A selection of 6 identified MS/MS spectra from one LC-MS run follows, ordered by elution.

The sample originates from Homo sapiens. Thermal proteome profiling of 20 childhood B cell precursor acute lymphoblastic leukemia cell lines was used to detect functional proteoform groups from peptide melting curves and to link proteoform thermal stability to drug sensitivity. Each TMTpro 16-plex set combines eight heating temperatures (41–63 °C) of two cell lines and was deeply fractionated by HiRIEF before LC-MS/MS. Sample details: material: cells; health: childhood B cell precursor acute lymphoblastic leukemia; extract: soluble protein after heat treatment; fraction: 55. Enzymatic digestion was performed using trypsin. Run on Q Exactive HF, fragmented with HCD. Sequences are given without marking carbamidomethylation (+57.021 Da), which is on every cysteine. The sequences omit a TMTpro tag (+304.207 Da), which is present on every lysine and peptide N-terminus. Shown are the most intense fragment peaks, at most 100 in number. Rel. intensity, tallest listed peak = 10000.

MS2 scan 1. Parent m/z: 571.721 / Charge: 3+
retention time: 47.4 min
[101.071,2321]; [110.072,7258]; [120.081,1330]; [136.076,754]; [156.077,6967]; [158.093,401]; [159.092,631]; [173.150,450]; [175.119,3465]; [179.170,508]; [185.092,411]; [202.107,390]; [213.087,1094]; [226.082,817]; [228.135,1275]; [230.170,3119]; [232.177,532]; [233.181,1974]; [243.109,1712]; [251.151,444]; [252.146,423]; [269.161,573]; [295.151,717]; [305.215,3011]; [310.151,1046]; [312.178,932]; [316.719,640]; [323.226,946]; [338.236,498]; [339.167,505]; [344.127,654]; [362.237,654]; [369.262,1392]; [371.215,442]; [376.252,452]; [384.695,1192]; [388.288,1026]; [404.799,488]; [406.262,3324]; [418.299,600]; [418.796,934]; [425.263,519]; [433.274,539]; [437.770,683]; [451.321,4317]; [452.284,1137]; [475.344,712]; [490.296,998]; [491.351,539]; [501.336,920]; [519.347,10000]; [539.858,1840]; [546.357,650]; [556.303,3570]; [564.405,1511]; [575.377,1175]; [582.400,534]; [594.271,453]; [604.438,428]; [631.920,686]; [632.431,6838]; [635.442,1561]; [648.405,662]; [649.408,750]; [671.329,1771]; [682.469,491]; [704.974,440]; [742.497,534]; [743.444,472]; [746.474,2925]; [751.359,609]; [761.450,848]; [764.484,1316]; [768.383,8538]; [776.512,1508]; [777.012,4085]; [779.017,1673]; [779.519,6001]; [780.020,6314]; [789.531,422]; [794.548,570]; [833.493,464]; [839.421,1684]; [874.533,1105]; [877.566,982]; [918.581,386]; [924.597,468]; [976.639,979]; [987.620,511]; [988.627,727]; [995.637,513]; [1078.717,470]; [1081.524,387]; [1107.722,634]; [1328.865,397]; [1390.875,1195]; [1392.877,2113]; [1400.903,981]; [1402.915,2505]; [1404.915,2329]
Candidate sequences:
1. KVLEALK (confidence 0.90)
Modifications: only the fixed ones
Order not shown by the fragments: none
Peak labels: y1 (451.321), y2 (564.405), y3 (635.442), y4 (764.484), y5 (877.566), y6 (976.639), b1 2+ (369.262), b2 2+ (418.796), b3 2+ (475.344), b4 (1078.717), b4 2+ (539.858), b5 2+ (575.377), b6 2+ (631.920), y4-H2O (746.474), cleaved tag (305.215)

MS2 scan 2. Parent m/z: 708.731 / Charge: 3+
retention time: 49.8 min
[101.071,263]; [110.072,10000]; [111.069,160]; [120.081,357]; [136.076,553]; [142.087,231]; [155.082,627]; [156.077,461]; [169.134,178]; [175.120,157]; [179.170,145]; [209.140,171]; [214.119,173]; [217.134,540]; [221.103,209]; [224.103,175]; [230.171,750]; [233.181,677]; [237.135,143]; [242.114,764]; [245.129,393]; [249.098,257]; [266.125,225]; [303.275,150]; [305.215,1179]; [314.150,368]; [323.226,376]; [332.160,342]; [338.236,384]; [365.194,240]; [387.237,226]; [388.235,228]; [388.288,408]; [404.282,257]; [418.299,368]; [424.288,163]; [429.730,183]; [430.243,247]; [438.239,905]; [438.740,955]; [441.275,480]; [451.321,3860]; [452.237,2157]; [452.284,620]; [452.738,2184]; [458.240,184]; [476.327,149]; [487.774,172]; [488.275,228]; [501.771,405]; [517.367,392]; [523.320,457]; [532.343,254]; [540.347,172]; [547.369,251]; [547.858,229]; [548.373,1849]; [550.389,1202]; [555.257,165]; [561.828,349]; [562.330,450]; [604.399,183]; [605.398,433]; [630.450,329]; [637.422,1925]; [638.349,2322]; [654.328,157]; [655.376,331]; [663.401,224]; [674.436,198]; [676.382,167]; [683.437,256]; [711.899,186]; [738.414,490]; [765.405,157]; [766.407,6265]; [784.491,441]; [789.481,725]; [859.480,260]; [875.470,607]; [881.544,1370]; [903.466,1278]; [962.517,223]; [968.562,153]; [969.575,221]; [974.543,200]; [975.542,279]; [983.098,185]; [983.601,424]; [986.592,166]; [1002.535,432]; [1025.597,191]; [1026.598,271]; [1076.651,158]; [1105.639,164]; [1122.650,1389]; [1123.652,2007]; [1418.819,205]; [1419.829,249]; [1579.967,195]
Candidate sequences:
1. FADQHVPGSPFSVK (confidence 0.99)
Modifications: only the fixed ones
Order not shown by the fragments: G8-S9
Peak labels: y1 (451.321), y2 (550.389), y3 (637.422), y4 (784.491), y5 (881.544), y5 2+ (441.275), y7 (1025.597), y8 (1122.650), y8 2+ (561.828), b1 (452.284), b2 (523.320), b3 (638.349), b4 (766.407), b5 (903.466), b5 2+ (452.237), b6 (1002.535), b6 2+ (501.771), a1 (424.288), a4 (738.414), a5 (875.470), a6 (974.543), internal PG (155.082), internal HV-CO (209.140), internal PF-CO (217.134), internal PGS-H2O (224.103), internal HV (237.135), internal PGS (242.114), internal PF (245.129), internal QH (266.125), internal SPF-H2O (314.150), internal SPF (332.160), internal QHV (365.194), imm Q (101.071), imm H (110.072), imm F (120.081), cleaved tag (305.215), b5 2+ iso1 (452.738), y8 2+ iso1 (562.330)

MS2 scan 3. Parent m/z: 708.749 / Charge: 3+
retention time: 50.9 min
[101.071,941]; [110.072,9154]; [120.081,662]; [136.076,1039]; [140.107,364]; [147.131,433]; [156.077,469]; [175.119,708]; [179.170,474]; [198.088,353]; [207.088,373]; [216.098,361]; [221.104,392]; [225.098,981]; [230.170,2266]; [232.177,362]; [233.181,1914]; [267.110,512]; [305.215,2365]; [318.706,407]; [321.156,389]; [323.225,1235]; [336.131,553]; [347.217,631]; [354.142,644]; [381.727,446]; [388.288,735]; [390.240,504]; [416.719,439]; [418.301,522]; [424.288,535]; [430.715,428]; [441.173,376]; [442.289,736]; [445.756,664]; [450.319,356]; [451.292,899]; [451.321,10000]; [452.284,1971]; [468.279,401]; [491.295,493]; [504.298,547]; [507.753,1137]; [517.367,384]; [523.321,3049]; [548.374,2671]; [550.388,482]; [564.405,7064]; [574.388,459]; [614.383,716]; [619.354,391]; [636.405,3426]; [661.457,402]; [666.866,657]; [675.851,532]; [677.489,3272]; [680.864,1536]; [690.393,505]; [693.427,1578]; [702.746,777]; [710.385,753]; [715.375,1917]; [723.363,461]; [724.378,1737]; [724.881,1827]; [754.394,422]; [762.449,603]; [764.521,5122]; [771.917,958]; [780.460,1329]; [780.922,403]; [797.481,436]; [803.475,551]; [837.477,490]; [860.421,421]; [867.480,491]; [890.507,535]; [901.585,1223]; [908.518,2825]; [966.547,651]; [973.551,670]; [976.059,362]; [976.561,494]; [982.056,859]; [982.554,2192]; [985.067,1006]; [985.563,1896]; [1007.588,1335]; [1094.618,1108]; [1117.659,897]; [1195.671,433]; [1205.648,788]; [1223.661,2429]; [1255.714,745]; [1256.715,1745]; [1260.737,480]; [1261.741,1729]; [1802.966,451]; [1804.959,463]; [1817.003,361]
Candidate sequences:
1. FAIGSQVSEHSIIK (confidence 0.99)
Modifications: only the fixed ones
Order not shown by the fragments: none
Peak labels: y1 (451.321), y2 (564.405), y3 (677.489), y4 (764.521), y5 (901.585), y5 2+ (451.292), y7 (1117.659), b1 (452.284), b2 (523.321), b3 (636.405), b4 (693.427), b5 (780.460), b6 (908.518), b7 (1007.588), b8 (1094.618), b9 (1223.661), b10 2+ (680.864), b11 2+ (724.378), b12 2+ (780.922), y5-H2O 2+ (442.289), b5-H2O (762.449), b6-H2O (890.507), b9-H2O (1205.648), b11-H2O 2+ (715.375), b12-H2O 2+ (771.917), a1 (424.288), a9 (1195.671), precursor-H2O 3+ (702.746), internal SQ-H2O (198.088), internal HS-H2O (207.088), internal SQ (216.098), internal HS (225.098), internal EH (267.110), internal SEH-H2O (336.131), internal SEH (354.142), internal SEHS (441.173), imm Q (101.071), imm H (110.072), imm F (120.081), cleaved tag (305.215), b11 2+ iso1 (724.881)

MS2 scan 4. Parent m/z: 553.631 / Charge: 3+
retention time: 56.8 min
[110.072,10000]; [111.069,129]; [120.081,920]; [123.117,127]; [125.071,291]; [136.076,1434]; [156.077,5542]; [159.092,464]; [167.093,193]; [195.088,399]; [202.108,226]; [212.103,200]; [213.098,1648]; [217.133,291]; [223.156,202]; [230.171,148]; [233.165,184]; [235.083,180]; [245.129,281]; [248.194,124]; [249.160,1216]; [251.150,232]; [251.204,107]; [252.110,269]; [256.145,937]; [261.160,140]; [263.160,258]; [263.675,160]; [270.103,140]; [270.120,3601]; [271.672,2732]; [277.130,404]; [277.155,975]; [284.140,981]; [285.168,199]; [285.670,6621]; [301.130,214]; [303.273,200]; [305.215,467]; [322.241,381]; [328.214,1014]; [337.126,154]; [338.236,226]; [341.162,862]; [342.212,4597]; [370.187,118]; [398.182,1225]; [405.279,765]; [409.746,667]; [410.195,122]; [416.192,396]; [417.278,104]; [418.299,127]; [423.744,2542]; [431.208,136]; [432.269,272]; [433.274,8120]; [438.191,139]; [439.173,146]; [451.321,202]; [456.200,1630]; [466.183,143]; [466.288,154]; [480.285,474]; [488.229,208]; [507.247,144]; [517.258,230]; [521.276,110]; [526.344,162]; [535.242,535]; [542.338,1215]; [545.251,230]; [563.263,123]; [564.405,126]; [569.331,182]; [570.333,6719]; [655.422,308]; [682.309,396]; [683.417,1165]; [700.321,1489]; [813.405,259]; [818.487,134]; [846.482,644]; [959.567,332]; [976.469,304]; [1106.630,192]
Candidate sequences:
1. QHLYIFPWGGH (confidence 0.99)
Modifications: only the fixed ones
Order not shown by the fragments: none
Peak labels: y1 (156.077), y2 (213.098), y3 (270.120), y4 (456.200), y5 2+ (277.130), y6 (700.321), y7 (813.405), y8 (976.469), b1 (433.274), b2 (570.333), b2 2+ (285.670), b3 (683.417), b3 2+ (342.212), b4 (846.482), b4 2+ (423.744), b5 (959.567), b5 2+ (480.285), b6 (1106.630), y2-H2O (195.088), y3-H2O (252.110), y4-H2O (438.191), b2-NH3 2+ (277.155), a1 (405.279), a2 (542.338), a3 (655.422), a4 (818.487), internal FP-CO (217.133), internal HL-CO (223.156), internal IF-CO (233.165), internal FP (245.129), internal HL (251.150), internal PW-CO (256.145), internal IF (261.160), internal PW (284.140), internal WGG (301.130), internal PWG (341.162), internal PWGG (398.182), internal FPW (431.208), internal FPWG (488.229), internal YIFP (521.276), imm H (110.072), imm F (120.081), imm Y (136.076), imm W (159.092), cleaved tag (305.215)

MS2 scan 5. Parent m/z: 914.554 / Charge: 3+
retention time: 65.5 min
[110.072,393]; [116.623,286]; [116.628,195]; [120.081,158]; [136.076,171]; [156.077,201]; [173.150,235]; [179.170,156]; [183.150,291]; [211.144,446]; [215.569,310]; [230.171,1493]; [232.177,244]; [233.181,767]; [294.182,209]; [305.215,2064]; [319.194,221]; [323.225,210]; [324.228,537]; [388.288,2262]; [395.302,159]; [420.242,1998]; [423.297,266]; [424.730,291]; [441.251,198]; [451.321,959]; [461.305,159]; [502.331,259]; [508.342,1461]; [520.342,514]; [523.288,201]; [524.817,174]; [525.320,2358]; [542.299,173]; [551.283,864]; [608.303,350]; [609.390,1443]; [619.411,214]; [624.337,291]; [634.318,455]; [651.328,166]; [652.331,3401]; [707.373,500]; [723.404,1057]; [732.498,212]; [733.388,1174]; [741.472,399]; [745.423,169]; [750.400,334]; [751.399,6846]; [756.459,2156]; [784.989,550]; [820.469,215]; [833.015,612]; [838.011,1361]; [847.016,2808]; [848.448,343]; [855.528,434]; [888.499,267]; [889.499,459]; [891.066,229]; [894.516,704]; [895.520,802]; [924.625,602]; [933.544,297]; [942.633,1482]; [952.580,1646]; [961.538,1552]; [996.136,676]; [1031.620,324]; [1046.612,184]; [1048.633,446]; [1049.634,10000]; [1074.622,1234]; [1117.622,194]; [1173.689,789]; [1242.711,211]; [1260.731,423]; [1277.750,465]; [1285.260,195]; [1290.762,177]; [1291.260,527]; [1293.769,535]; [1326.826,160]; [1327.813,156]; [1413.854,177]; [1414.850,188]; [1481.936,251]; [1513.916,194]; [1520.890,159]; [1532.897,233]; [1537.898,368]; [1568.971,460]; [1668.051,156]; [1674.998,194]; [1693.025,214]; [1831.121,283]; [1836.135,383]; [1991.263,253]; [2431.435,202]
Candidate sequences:
1. DMTVPILVSKPPVFTGK (confidence 0.99)
Modifications: only the fixed ones
Order not shown by the fragments: none
Peak labels: y1 (451.321), y2 (508.342), y3 (609.390), y4 (756.459), y5 (855.528), y6 (952.580), y7 (1049.634), y7 2+ (525.320), y8 (1481.936), y8 2+ (741.472), y9 (1568.971), y9 2+ (784.989), y10 (1668.051), y11 2+ (891.066), y13 (1991.263), y13 2+ (996.136), b1 (420.242), b2 (551.283), b3 (652.331), b4 (751.399), b5 (848.448), b6 (961.538), b7 (1074.622), b8 (1173.689), b9 (1260.731), b10 (1693.025), b10 2+ (847.016), y7-H2O (1031.620), b3-H2O (634.318), b4-H2O (733.388), b9-H2O (1242.711), b10-H2O 2+ (838.011), a2 (523.288), a3 (624.337), a4 (723.404), a6 (933.544), internal PI-CO (183.150), internal PI (211.144), internal PPV (294.182), internal PIL (324.228), internal VPIL (423.297), internal PPVF (441.251), internal SK-H2O (502.331), internal SK (520.342), internal PPVFT (542.299), internal VSK (619.411), internal LVSK (732.498), internal PILVSK (942.633), imm F (120.081), cleaved tag (305.215)

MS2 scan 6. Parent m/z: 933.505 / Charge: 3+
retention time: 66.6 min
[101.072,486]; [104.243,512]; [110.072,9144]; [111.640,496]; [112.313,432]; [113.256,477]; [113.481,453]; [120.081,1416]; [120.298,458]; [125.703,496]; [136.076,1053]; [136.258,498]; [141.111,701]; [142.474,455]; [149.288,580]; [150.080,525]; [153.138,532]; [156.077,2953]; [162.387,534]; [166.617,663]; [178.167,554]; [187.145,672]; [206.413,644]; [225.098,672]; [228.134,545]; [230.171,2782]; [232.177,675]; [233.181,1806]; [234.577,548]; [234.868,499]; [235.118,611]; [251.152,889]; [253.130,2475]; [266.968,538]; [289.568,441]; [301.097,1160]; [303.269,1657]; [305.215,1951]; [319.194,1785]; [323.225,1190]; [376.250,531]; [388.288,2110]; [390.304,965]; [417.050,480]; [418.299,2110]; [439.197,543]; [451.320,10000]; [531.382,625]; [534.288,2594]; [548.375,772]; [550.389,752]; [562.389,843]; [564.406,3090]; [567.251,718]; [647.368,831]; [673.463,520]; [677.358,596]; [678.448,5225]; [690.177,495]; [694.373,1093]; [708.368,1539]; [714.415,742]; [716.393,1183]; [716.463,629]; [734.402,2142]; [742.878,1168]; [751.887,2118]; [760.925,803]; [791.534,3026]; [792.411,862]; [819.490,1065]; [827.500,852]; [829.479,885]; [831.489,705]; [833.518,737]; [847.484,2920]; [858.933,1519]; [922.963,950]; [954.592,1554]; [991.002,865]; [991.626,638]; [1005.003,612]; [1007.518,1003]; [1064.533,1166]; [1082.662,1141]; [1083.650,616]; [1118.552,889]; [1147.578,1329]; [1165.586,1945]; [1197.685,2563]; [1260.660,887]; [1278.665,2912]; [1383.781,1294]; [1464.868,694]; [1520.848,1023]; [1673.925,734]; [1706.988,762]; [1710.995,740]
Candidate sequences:
1. NDLSICGTLHSVDQYLNIK (confidence 0.99)
Modifications: only the fixed ones
Order not shown by the fragments: N1-D2
Peak labels: y1 (451.320), y2 (564.406), y3 (678.448), y4 (791.534), y5 (954.592), y6 (1082.662), y7 (1197.685), y9 (1383.781), y10 (1520.848), y10 2+ (760.925), b2 (534.288), b3 (647.368), b4 (734.402), b5 (847.484), b6 (1007.518), b7 (1064.533), b8 (1165.586), b9 (1278.665), b10 2+ (708.368), b11 2+ (751.887), b13 2+ (858.933), b14 2+ (922.963), b4-H2O (716.393), b5-H2O (829.479), b8-H2O (1147.578), b9-H2O (1260.660), b11-H2O 2+ (742.878), b12-H2O 2+ (792.411), a5 (819.490), internal HS (225.098), internal LN (228.134), internal LH (251.152), internal HSVD (439.197), imm Q (101.072), imm H (110.072), imm Y (136.076), cleaved tag (305.215)